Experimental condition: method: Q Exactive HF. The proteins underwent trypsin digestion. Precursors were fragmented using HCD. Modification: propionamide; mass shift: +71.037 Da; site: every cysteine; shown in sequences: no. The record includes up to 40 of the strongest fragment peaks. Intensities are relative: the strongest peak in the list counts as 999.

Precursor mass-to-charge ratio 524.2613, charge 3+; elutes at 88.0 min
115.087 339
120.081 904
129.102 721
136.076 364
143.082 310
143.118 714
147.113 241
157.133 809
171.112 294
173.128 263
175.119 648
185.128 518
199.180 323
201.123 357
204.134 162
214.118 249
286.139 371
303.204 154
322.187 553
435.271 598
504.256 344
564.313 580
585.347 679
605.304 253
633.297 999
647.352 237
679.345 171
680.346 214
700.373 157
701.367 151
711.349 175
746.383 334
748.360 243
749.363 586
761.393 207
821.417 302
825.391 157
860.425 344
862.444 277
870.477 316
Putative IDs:
- ARFEELNM(+15.99)ELFR - 0.99
Monoisotopic mass: 1569.7610 Da | Precursor mass error: +0.7 ppm | Share of listed intensity explained: 41% | Backbone bonds with an ion: 8 of 11 | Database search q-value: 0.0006 | From protein: Heat shock protein 70 (PANT1444_LOCUS8560, A0A7S0EGR7) | Order not shown by the fragments: A1-E4
What each peak is: 120.081 (imm. F) | 175.119 (y1) | 322.187 (y2) | 435.271 (y3) | 504.256 (b4) | 564.313 (y4) | 605.304 (a5) | 633.297 (b5) | 647.352 (y5-CH4SO) | 711.349 (y5) | 746.383 (b6) | 761.393 (y6-CH4SO) | 825.391 (y6) | 860.425 (b7)